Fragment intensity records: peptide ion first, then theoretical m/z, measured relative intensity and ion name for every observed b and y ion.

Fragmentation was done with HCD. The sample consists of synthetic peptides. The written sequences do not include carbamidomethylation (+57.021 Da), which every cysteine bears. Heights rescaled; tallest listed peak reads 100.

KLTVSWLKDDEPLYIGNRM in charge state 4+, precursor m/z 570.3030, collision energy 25
150.0583   21 <y1>
242.1863   2 <b2>
295.6576   22 <y5²⁺>
306.1594   1 <y2>
343.2340   1 <b3>
377.1892   20 <y6²⁺>
420.2024   6 <y3>
439.2346   1 <b11³⁺>
442.3024   7 <b4>
471.5855   5 <b12³⁺>
477.2238   100 <y4>
482.2577   3 <y8²⁺>
509.2802   2 <b13³⁺>
529.3344   3 <b5>
563.6346   1 <b14³⁺>
590.3079   58 <y5>
593.8270   2 <b10²⁺>
658.3483   72 <b11²⁺>
658.3508   72 <b17³⁺>
706.8746   19 <b12²⁺>
710.3845   2 <b18³⁺>
715.4138   4 <b6>
717.3699   2 <y18³⁺>
753.3712   44 <y6>
763.4167   96 <b13²⁺>
828.4978   7 <b7>
844.9484   42 <b14²⁺>
866.4553   2 <y7>

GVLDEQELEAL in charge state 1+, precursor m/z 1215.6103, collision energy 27
514.2507   40 <b5>
642.3093   28 <b6>
771.3519   100 <b7>
884.4360   69 <b8>
1013.4786   82 <b9>
1084.5157   69 <b10>

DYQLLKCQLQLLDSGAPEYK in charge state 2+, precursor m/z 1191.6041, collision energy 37
147.1128   11 <y1>
279.0975   27 <b2>
310.1761   69 <y2>
407.1561   86 <b3>
439.2187   4 <y3>
520.2402   38 <b4>
536.2715   100 <y4>
607.3086   11 <y5>
633.3243   10 <b5>
664.3301   11 <y6>
702.3712   4 <b11²⁺>
751.3621   30 <y7>
761.4192   3 <b6>
866.3890   12 <y8>
875.4456   3 <y15²⁺>
921.4499   9 <b7>
979.4731   11 <y9>
1049.5084   7 <b8>
1092.5571   10 <y10>
1162.5925   5 <b9>
1220.6157   8 <y11>
1333.6998   4 <y12>
1621.7891   4 <y14>
1749.8840   6 <y15>

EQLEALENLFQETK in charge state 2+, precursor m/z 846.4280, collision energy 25
147.1128   19 <y1>
248.1605   25 <y2>
258.1085   69 <b2>
371.1925   23 <b3>
377.2031   22 <y3>
500.2351   18 <b4>
505.2617   38 <y4>
571.2722   24 <b5>
652.3301   56 <y5>
684.3563   22 <b6>
765.4141   17 <y6>
879.4570   64 <y7>
1008.4996   100 <y8>
1121.5837   77 <y9>
1192.6208   91 <y10>
1321.6635   63 <y11>
1434.7474   50 <y12>

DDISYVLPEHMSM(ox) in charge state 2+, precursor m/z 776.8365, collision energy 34
166.0532   41 <y1>
231.0612   40 <b2>
253.0853   5 <y2>
344.1452   36 <b3>
384.1258   5 <y3>
431.1772   26 <b4>
521.1847   29 <y4>
594.2406   7 <b5>
693.3090   10 <b6>
747.2800   100 <y6>
806.3931   5 <b7>
860.3641   44 <y7>
903.4458   5 <b8>
959.4325   17 <y8>
1122.4958   10 <y9>

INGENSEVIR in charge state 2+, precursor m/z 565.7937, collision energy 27
175.1190   61 <y1>
228.1343   41 <b2>
288.2030   10 <y2>
387.2714   12 <y3>
452.2302   12 <y8²⁺>
509.2516   24 <y9²⁺>
516.3140   12 <y4>
603.3461   20 <y5>
717.3890   47 <y6>
843.3843   6 <b8>
846.4316   19 <y7>
903.4531   100 <y8>
956.4683   9 <b9>
1017.4960   38 <y9>

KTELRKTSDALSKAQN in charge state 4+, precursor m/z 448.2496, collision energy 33
133.0608   34 <y1>
230.1499   3 <b2>
261.1194   11 <y2>
274.1454   2 <y5²⁺>
314.6925   1 <b5²⁺>
315.5223   1 <b8³⁺>
330.6874   3 <y6²⁺>
332.1565   12 <y3>
353.8646   4 <b9³⁺>
359.1925   4 <b3>
366.2060   2 <y7²⁺>
377.5436   6 <b10³⁺>
415.2383   11 <b11³⁺>
429.2638   7 <b7²⁺>
440.2406   1 <y12³⁺>
460.2514   16 <y4>
467.2354   1 <y9²⁺>
472.2766   2 <b4>
472.7798   11 <b8²⁺>
477.9353   1 <y13³⁺>
510.6264   2 <b14³⁺>
547.2834   100 <y5>
553.3126   1 <b15³⁺>
554.6321   1 <y15³⁺>
565.8118   77 <b10²⁺>
622.3539   11 <b11²⁺>
628.3777   2 <b5>
660.3675   11 <y6>
665.8699   7 <b12²⁺>
729.9174   1 <b13²⁺>
731.4046   2 <y7>
765.4359   1 <b14²⁺>
831.4445   1 <y15²⁺>
1059.5793   1 <b9>

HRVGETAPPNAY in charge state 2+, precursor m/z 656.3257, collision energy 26
182.0812   6 <y1>
253.1183   6 <y2>
294.1673   8 <b2>
376.1959   7 <b7²⁺>
393.2357   1 <b3>
424.7223   16 <b8²⁺>
464.2140   8 <y4>
473.2487   6 <b9²⁺>
530.2701   37 <b10²⁺>
561.2667   83 <y5>
565.7887   76 <b11²⁺>
579.2997   3 <b5>
632.3038   4 <y6>
680.3475   5 <b6>
751.3846   100 <b7>
848.4373   10 <b8>
1018.4840   3 <y10>
1059.5330   8 <b10>
1130.5702   2 <b11>
1174.5851   2 <y11>

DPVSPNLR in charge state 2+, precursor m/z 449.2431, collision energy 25
175.1190   2 <y1>
213.0870   19 <b2>
250.1530   3 <y4²⁺>
288.2030   1 <y2>
293.6690   1 <y5²⁺>
312.1554   20 <b3>
343.2032   1 <y6²⁺>
391.7296   20 <y7²⁺>
399.1874   11 <b4>
402.2459   1 <y3>
499.2987   50 <y4>
586.3307   100 <y5>
685.3992   37 <y6>
723.3672   1 <b7>
782.4519   1 <y7>

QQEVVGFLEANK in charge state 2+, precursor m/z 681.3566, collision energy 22
147.1128   5 <y1>
257.1244   14 <b2>
261.1557   6 <y2>
332.1928   11 <y3>
386.1670   5 <b3>
461.2354   12 <y4>
485.2354   7 <b4>
553.2980   2 <y10²⁺>
574.3195   20 <y5>
584.3038   6 <b5>
617.3273   2 <y11²⁺>
641.3253   1 <b6>
721.3879   10 <y6>
778.4094   100 <y7>
788.3937   2 <b7>
877.4778   62 <y8>
901.4778   1 <b8>
976.5462   17 <y9>
1030.5204   2 <b9>
1105.5887   25 <y10>
1215.6005   1 <b11>
1233.6473   1 <y11>

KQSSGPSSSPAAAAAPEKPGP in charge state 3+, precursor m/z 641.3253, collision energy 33
116.0706   6 <y1>
173.0921   10 <y2>
257.1608   4 <b2>
270.1448   49 <y3>
312.6712   52 <y6²⁺>
348.1898   8 <y7²⁺>
398.2398   16 <y4>
431.2249   5 <b4>
472.2276   7 <b10²⁺>
507.7462   15 <b11²⁺>
527.2824   5 <y5>
543.2647   19 <b12²⁺>
578.7833   18 <b13²⁺>
624.3351   100 <y6>
695.3723   35 <y7>
759.3632   7 <b8>
766.4094   22 <y8>
837.4465   12 <y9>
846.3952   26 <b9>
908.4836   7 <y10>
1014.4850   12 <b11>
1085.5222   10 <b12>

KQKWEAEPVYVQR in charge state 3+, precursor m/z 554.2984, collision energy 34
175.1190   18 <y1>
257.1608   5 <b2>
283.1583   1 <y4²⁺>
303.1775   11 <y2>
350.6925   2 <b5²⁺>
381.2189   35 <y6²⁺>
385.2558   2 <b3>
386.2110   5 <b6²⁺>
402.2459   20 <y3>
450.7323   8 <b7²⁺>
481.2587   1 <y8²⁺>
499.2587   13 <b8²⁺>
545.7800   2 <y9²⁺>
548.7929   3 <b9²⁺>
565.3093   100 <y4>
571.3351   2 <b4>
664.3777   35 <y5>
700.3777   6 <b5>
761.4304   97 <y6>
771.4148   7 <b6>
890.4730   5 <y7>
900.4574   15 <b7>
961.5101   6 <y8>
1090.5527   2 <y9>
1096.5786   2 <b9>
1276.6321   1 <y10>

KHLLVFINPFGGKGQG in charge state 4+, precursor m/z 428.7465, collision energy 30
195.1108   1 <y4²⁺>
204.0979   1 <y2>
246.6683   1 <b4²⁺>
252.1323   1 <y6²⁺>
261.1194   2 <y3>
266.1612   4 <b2>
296.2025   5 <b5²⁺>
322.5359   1 <b8³⁺>
369.7367   17 <b6²⁺>
374.1928   19 <y8²⁺>
379.2452   7 <b3>
389.2143   6 <y4>
426.2787   19 <b7²⁺>
431.2143   2 <y9²⁺>
446.2358   7 <y5>
483.3002   40 <b8²⁺>
492.3293   7 <b4>
503.2572   100 <y6>
531.8266   3 <b9²⁺>
591.3977   11 <b5>
650.3256   13 <y7>
738.4661   21 <b6>
747.3784   7 <y8>
851.5502   10 <b7>
965.5931   6 <b8>